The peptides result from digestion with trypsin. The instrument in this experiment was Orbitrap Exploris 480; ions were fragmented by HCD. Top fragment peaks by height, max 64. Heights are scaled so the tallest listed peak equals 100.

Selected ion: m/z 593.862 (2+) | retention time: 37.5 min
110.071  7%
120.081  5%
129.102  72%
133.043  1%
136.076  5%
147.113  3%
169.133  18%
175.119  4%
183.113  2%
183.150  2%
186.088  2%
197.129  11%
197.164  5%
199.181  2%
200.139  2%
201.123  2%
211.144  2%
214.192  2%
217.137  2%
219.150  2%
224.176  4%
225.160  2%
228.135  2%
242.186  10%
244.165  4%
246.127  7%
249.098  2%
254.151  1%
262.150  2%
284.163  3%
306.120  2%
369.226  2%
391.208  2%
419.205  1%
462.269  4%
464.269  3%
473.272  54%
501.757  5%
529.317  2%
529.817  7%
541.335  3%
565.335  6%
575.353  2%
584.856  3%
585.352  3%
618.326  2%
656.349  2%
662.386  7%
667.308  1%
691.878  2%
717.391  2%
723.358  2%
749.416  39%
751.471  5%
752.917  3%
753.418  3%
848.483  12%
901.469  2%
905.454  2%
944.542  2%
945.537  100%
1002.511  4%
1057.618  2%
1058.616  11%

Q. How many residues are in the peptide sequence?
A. 11 amino acid residues.

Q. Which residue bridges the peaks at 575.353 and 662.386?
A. The separation is 87.033, consistent with serine (S) at residue mass 87.032.

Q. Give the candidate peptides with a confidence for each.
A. KLPVSSLSISR
How sure: 99%

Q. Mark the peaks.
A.
m/z 175.119: y1
m/z 262.150: y2
m/z 462.269: y4
m/z 575.353: y5
m/z 662.386: y6
m/z 749.416: y7
m/z 848.483: y8
m/z 945.537: y9
m/z 473.272: y9++
m/z 1058.616: y10
m/z 529.817: y10++
m/z 242.186: b2
m/z 464.269: y9-H2O++
m/z 224.176: b2-H2O
m/z 225.160: b2-NH3
m/z 214.192: a2
m/z 584.856: parent-H2O++
m/z 585.352: parent-NH3++
m/z 169.133: internal PV-CO
m/z 183.113: internal SL-H2O
m/z 183.150: internal LP-CO
m/z 197.129: internal PV
m/z 201.123: internal SL
m/z 211.144: internal LP
m/z 284.163: internal PVS

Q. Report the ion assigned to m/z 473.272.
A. The ion at m/z 473.272 is y9++, corresponding to the last 9 residues (PVSSLSISR), charge 2+.